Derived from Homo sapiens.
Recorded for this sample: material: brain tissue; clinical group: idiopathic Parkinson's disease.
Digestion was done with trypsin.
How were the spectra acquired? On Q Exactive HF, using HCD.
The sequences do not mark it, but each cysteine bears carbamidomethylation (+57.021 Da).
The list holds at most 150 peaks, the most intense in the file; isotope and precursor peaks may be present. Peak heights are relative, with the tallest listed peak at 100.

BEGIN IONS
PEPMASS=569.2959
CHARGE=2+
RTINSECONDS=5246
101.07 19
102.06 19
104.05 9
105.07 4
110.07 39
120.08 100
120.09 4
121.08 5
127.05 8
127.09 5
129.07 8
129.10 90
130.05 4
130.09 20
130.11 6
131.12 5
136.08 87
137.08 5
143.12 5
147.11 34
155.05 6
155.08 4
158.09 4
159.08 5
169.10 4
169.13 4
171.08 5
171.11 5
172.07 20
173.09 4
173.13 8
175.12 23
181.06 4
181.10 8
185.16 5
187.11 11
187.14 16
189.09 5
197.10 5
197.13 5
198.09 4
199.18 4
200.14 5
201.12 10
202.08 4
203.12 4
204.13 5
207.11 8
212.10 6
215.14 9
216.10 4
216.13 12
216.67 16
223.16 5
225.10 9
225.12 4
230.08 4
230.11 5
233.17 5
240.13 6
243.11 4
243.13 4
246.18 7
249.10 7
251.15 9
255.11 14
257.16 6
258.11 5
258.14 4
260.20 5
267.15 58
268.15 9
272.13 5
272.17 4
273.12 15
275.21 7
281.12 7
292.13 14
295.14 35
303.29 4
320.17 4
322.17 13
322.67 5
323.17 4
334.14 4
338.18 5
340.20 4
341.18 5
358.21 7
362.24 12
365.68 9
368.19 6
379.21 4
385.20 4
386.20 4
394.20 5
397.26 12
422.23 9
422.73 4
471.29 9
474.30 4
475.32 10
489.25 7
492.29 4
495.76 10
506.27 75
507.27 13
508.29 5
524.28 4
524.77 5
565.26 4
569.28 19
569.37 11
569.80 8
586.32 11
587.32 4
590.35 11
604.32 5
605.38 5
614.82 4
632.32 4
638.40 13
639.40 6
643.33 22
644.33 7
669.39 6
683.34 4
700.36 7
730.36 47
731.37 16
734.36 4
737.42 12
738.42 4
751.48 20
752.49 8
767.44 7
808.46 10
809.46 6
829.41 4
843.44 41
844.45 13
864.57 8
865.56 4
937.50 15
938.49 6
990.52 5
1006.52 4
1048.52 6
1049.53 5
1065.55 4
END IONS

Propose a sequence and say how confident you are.
FFLSHPAYR
How sure: secure, 99%

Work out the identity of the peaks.
Imm-H (110.07); Imm-F (120.08); Imm-F iso1 (121.08); Imm-Y (136.08); Imm-Y iso1 (137.08); y1-NH3 (158.09); PA internal (169.10); LS-CO internal (173.13); y1 (175.12); SH-CO internal (197.10); LS internal (201.12); SH internal (225.10); a2 (267.15); a2 iso1 (268.15); b2 (295.14); y2-H2O (320.17); y5 2+ (322.17); y5 2+ iso1 (322.67); y5 2+ iso2 (323.17); y2 (338.18); y6 2+ (365.68); y7 2+ (422.23); y7 2+ iso1 (422.73); y4-NH3 (489.25); y8 2+ (495.76); y4 (506.27); y4 iso1 (507.27); a5 (604.32); b5 (632.32); y5 (643.33); y5 iso1 (644.33); y6 (730.36); y6 iso1 (731.37); y7 (843.44); y7 iso1 (844.45); y8 (990.52)
Probable co-eluting peptide: KQTIDNSQGAYQEAFDISKK (4+, m/z 568.54): y1 (147.11); b2 (257.16); y2 (275.21); b3 (358.21); y3 (362.24); b4 (471.29); y4 (475.32); b5 (586.32); y5 (590.35); b6 (700.36); y6 (737.42); y7 (808.46); y8 (937.50); y9 (1065.55)